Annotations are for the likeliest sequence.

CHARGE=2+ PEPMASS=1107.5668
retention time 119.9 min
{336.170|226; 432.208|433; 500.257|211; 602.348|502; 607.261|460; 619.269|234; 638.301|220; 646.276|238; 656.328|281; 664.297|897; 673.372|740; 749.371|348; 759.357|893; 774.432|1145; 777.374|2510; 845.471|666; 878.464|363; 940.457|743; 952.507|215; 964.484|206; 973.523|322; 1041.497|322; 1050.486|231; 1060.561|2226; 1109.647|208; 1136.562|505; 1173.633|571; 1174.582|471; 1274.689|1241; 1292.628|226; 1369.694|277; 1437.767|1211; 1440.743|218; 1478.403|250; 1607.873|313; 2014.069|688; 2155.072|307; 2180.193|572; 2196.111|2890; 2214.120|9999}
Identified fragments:
602.348 y6
607.261 b6
646.276 b7-H2O
664.297 b7
759.357 b8-H2O
774.432 y8
777.374 b8
845.471 y9
940.457 b9
973.523 y10
1041.497 b10
1060.561 y11
1136.562 b11-H2O
1173.633 y12
1274.689 y13
1437.767 y14
1607.873 y16
2214.120 parent
Match: SDSGLFGIYTISQATAAGDVIK, 90%
Modifications: none
Chemical formula: C98H156N24O34
Calculated mass: 2213.1216 Da
Precursor error: -1.1 ppm
Backbone bonds with an ion: 10 of 21
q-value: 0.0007
From protein: Cytochrome b-c1 complex subunit 2, mitochondrial (UQCRC2, P22695)
Position in protein: 331-352
Measured neutral mass: 2213.119 Da

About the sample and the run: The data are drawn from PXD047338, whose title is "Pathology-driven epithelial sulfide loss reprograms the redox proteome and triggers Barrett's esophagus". Organism(s): Homo sapiens. Biopsies lysed in HEN buffer with NBF-Cl; persulfidated proteins enriched (dimedone-based switch) or total proteome after methanol/chloroform precipitation; trypsin digestion, HLB desalting; nanoLC C18 gradient, timsTOF Pro 2 PASEF DDA; PEAKS Online. Sample conditions: material: esophageal biopsy. Proteolytic enzyme: trypsin. Instrument = timsTOF Pro 2.